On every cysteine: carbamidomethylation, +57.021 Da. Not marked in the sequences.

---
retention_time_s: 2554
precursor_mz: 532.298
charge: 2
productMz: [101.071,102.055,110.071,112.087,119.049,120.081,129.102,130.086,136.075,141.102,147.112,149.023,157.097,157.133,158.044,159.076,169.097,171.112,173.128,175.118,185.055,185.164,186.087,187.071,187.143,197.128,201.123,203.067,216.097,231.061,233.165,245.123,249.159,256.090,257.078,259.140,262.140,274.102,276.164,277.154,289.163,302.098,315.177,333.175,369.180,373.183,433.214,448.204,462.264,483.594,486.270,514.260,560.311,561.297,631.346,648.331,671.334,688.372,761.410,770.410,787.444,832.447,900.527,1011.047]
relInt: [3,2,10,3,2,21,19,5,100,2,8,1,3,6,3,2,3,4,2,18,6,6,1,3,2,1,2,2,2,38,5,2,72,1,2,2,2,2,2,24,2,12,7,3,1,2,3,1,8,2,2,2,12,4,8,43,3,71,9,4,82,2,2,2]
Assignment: YIVGAGINTR, 50% or YLVGAGLNTR, 50%
Neutral mass: 1062.581 Da
Labelled peaks (best match):
imm(R-NH3)	112.087
internal VG-CO	129.102
imm(Y)	136.075
internal VG	157.097
internal GI	171.112
y1	175.118
internal GAG	186.087
internal NT	216.097
a2	249.159
b2-H2O	259.140
y2	276.164
b2	277.154
y3-NH3	373.183
b5-H2O	486.270
y5	560.311
b6	561.297
y6	631.346
y7-NH3	671.334
y7	688.372
b8-H2O	770.410
y8	787.444
y9	900.527

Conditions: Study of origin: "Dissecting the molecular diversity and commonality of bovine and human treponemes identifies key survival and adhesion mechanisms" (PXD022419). The sample: material: cell pellet. The digest was prepared with trypsin. Data were collected on Q Exactive.